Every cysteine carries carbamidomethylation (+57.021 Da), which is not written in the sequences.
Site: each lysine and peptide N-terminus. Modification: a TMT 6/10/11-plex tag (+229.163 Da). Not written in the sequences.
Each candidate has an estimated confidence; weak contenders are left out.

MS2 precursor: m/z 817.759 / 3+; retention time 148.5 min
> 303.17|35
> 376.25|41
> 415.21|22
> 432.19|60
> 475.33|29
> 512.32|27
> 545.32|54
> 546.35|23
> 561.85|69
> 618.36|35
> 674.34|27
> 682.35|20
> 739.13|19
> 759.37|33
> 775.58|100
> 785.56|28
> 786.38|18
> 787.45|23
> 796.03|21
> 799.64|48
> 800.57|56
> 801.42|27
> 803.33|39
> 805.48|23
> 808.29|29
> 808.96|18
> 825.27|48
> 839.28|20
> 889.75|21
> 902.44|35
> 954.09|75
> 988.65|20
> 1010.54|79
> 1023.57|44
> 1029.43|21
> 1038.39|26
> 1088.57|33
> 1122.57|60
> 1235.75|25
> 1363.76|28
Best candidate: TYETDLAVLQWVEELEQR, 99%
Modifications: only the fixed ones; Elemental formula: C107[13C]4H172N25[15N]O36; Bond coverage: 11 of 17; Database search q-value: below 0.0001; Taxon: Homo sapiens; Neutral mass: 2450.255 Da; Order taken from the database: T1-D5, L6-A7, Q17-R18
Identified fragments:
m/z 303.17: y(2)
m/z 432.19: y(3)
m/z 545.32: y(4)
m/z 674.34: y(5)
m/z 803.33: y(6)
m/z 902.44: y(7)
m/z 1088.57: y(8)
m/z 839.28: b(5)
m/z 1023.57: b(7)
m/z 512.32: b(7)++
m/z 1122.57: b(8)
m/z 1235.75: b(9)
m/z 618.36: b(9)++
m/z 1363.76: b(10)
m/z 682.35: b(10)++
m/z 775.58: b(11)++
m/z 825.27: b(12)++
m/z 889.75: b(13)++
m/z 954.09: b(14)++
m/z 1010.54: b(15)++
m/z 415.21: y(3)-NH3
m/z 546.35: y(4) 13C

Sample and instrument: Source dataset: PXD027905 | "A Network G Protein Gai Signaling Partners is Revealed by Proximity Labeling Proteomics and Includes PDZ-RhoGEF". The analysed material came from Homo sapiens. Reduction with DTT, chloroacetamide alkylation, trypsin digestion, C18 desalting, TMT10plex labeling, pooled, high-pH reversed-phase fractionation into 8 fractions; nano-LC C18 50 cm, Orbitrap Fusion, multinotch SPS-MS3 quantitation. The digest was prepared with trypsin. The spectra come from Orbitrap Fusion, and fragmentation was by CID. Fragment m/z values are accurate only to about 0.5.